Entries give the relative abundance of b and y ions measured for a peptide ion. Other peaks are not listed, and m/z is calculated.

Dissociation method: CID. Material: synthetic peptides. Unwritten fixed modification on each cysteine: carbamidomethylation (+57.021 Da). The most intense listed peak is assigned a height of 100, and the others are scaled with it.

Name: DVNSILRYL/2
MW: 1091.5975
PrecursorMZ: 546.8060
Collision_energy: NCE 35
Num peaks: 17
215.1026 7 b2
295.1652 28 y2
329.1456 5 b3
399.7271 4 b7++
416.1776 9 b4
439.7584 11 y7++
451.2664 27 y3
481.2587 16 b8++
489.2926 2 y8++
529.2617 38 b5
564.3504 100 y4
642.3457 12 b6
677.4344 14 y5
764.4665 10 y6
798.4468 43 b7
878.5094 21 y7
961.5101 15 b8

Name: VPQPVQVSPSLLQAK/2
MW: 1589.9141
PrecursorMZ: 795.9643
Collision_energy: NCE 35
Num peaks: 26
325.1870 15 b3
346.2085 3 y3
422.2398 5 b4
459.2926 5 y4
521.3082 6 b5
535.8138 3 y10++
572.3766 2 y5
633.8745 32 y12++
649.3668 15 b6
659.4086 2 y6
697.9037 22 y13++
746.4301 55 y14++
748.4352 17 b7
756.4614 35 y7
835.4672 9 b8
843.4935 69 y8
942.5618 33 y9
1019.5520 3 b10
1070.6205 22 y10
1132.6361 10 b11
1169.6888 7 y11
1245.7201 8 b12
1266.7416 100 y12
1373.7787 7 b13
1394.8002 7 y13
1444.8158 3 b14

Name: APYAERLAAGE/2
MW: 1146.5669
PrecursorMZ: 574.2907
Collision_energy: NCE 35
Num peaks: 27
169.0972 4 b2
205.0819 28 y2
276.1190 32 y3
332.1605 20 b3
344.6743 2 b6++
347.1561 10 y4
373.1956 2 y7++
401.2163 10 b7++
403.1976 20 b4
408.7141 5 y8++
436.7349 27 b8++
460.2402 17 y5
472.2534 70 b9++
490.2458 44 y9++
500.7642 23 b10++
532.2402 12 b5
538.7722 94 y10++
616.3413 28 y6
688.3413 17 b6
745.3839 52 y7
801.4254 33 b7
816.4210 77 y8
872.4625 100 b8
943.4996 72 b9
979.4843 68 y9
1000.5211 18 b10
1076.5371 2 y10

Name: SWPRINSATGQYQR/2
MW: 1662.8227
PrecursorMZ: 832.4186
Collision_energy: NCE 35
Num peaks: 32
274.1186 5 b2
303.1775 2 y2
371.1714 2 b3
456.7379 2 b8++
466.2408 3 y3
507.2618 2 b9++
527.2725 13 b4
535.7725 2 b10++
569.2860 3 y10++
594.2994 4 y4
599.8018 2 b11++
640.3566 4 b5
647.3365 2 y11++
651.3209 14 y5
681.3335 2 b12++
695.8629 38 y12++
745.3628 2 b13++
752.3686 13 y6
754.3995 10 b6
788.9026 20 y13++
823.4057 100 y7
841.4315 3 b7
910.4377 17 y8
912.4686 8 b8
1013.5163 6 b9
1024.4806 26 y9
1070.5377 8 b10
1137.5647 36 y10
1198.5963 13 b11
1361.6597 11 b12
1390.7186 3 y12
1489.7183 18 b13

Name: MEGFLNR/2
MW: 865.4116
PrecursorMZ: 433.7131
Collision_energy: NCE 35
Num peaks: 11
175.1190 2 y1
261.0904 42 b2
289.1619 7 y2
318.1118 11 b3
368.1928 2 y6++
402.2459 21 y3
465.1802 5 b4
549.3143 8 y4
578.2643 3 b5
606.3358 100 y5
735.3784 19 y6

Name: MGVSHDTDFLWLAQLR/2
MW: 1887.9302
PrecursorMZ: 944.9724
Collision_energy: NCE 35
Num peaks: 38
288.2030 4 y2
375.1697 2 b4
416.2616 17 y3
422.1687 2 b8++
487.2987 45 y4
495.7029 3 b9++
512.2286 15 b5
523.8109 3 y8++
552.2449 1 b10++
581.3244 4 y9++
600.3828 60 y5
627.2555 30 b6
631.8482 3 y10++
645.2846 4 b11++
689.3617 4 y11++
701.8267 3 b12++
728.3032 10 b7
737.3452 3 b13++
757.8912 70 y12++
786.4621 100 y6
801.3745 100 b14++
843.3301 55 b8
850.9414 20 y14++
857.9165 3 b15++
879.4521 29 y15++
899.5461 60 y7
990.3986 20 b9
1046.6145 92 y8
1103.4827 58 b10
1161.6415 36 y9
1262.6892 71 y10
1289.5619 37 b11
1377.7162 81 y11
1402.6460 26 b12
1473.6831 15 b13
1514.7750 16 y12
1601.8070 16 y13
1714.8258 10 b15

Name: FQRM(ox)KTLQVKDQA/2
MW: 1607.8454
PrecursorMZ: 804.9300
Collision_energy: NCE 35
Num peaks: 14
432.2354 12 b3
461.2354 31 y4
560.3038 25 y5
574.8159 12 b9++
638.8633 62 b10++
667.3665 6 y11++
688.3624 31 y6
696.3768 100 b11++
707.3657 19 b5
760.4061 88 b12++
902.4942 12 y8
921.4975 19 b7
1049.5560 25 b8
1148.6245 38 b9

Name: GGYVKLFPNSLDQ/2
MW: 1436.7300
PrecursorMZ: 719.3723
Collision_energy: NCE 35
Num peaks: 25
262.1034 5 y2
278.1135 3 b3
375.1874 1 y3
377.1819 6 b4
462.2195 2 y4
505.2769 4 b5
532.2822 1 b10++
576.2624 2 y5
580.8192 2 y10++
588.8242 2 b11++
618.3610 27 b6
646.3377 11 b12++
662.3508 3 y11++
673.3151 89 y6
690.8615 1 y12++
765.4294 100 b7
820.3835 26 y7
862.4822 5 b8
933.4677 8 y8
976.5251 5 b9
1061.5626 7 y9
1063.5571 5 b10
1160.6310 2 y10
1176.6411 14 b11
1291.6681 12 b12